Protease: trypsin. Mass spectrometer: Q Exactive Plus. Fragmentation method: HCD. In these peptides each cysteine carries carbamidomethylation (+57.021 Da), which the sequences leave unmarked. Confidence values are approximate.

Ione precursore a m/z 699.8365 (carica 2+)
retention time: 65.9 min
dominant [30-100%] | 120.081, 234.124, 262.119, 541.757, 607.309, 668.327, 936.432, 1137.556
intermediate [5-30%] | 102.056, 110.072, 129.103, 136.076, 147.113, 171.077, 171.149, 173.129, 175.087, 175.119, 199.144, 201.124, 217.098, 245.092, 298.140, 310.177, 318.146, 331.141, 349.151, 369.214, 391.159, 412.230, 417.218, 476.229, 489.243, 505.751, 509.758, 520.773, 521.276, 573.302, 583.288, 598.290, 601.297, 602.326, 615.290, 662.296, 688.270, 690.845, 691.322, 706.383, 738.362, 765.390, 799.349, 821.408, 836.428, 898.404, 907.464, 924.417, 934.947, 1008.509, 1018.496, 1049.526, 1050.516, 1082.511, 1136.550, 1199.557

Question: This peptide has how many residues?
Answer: 12 residues long.

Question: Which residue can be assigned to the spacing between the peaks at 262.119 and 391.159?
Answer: It works out to 129.040, which fits glutamate (E) (residue mass 129.043).

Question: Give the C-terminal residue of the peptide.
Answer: R, that is, arginine.

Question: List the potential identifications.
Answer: NFETAAYIEANR
Match confidence: very high

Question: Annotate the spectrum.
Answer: 102.056 imm. E; 120.081 imm. F; 136.076 imm. Y; 175.119 y1; 234.124 a2; 245.092 b2-NH3; 262.119 b2; 391.159 b3; 489.243 y4; 602.326 y5; 691.322 prec-NH3^2; 765.390 y6; 836.428 y7; 907.464 y8; 1008.509 y9; 1137.556 y10

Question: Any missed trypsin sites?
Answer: No.

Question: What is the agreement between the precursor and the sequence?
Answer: theoretical_mz=699.8360; error=+0.6 ppm.

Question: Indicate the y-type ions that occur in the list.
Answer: y1, y4, y5, y6, y7, y8, y9 and y10.

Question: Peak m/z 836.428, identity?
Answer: The annotation at m/z 836.428 is y7, which stands for the last 7 residues (AYIEANR), charge 1+.